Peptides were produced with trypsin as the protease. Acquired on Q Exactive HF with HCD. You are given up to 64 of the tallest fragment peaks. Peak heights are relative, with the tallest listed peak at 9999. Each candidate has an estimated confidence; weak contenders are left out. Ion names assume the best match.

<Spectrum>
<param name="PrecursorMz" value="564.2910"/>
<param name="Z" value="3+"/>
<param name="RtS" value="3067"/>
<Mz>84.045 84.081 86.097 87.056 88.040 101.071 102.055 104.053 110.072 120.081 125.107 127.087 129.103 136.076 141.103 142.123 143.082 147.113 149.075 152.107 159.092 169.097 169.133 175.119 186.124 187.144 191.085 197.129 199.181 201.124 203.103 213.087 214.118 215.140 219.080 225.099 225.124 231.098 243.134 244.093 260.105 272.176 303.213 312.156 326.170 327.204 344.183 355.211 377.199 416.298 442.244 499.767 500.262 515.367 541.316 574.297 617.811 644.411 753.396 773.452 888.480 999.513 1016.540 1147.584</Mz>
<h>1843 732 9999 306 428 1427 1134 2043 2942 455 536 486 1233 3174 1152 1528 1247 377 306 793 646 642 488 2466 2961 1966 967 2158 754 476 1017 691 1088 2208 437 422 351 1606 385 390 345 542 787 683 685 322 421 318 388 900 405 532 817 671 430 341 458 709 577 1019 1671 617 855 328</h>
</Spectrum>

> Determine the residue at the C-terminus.
Residue: arginine (R).

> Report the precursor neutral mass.
1689.851 Da [(m/z − 1.00728) × 3].

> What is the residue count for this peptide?
A total of 14 residues.

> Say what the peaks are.
175.12: y1, 303.21: y2, 416.30: y3, 515.37: y4, 644.41: y5, 773.45: y6, 888.48: y7, 1016.54: y8, 1147.58: y9, 574.30: y9 2+, 617.81: y10 2+, 215.14: b2, 344.18: b3, 999.51: y8-NH3, 499.77: y8-H2O 2+, 500.26: y8-NH3 2+, 197.13: b2-H2O, 326.17: b3-H2O, 187.14: a2, 191.09: int(SM-CO), 201.12: int(LS), 203.10: int(TE-CO), 213.09: int(TE-H2O), 219.08: int(SM), 225.12: int(EL-H2O), 231.10: int(TE), 243.13: int(EL), 244.09: int(QD), 260.11: int(MQ), 84.05: imm(E-H2O), 84.08: imm(K-NH3), 86.10: imm(L/I), 88.04: imm(D), 101.07: imm(Q), 102.06: imm(E), 104.05: imm(M)

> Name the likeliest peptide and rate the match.
1) LTELSMQDEEVIKR | 0.99

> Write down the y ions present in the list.
y1, y2, y3, y4, y5, y6, y7, y8, y9 and y10.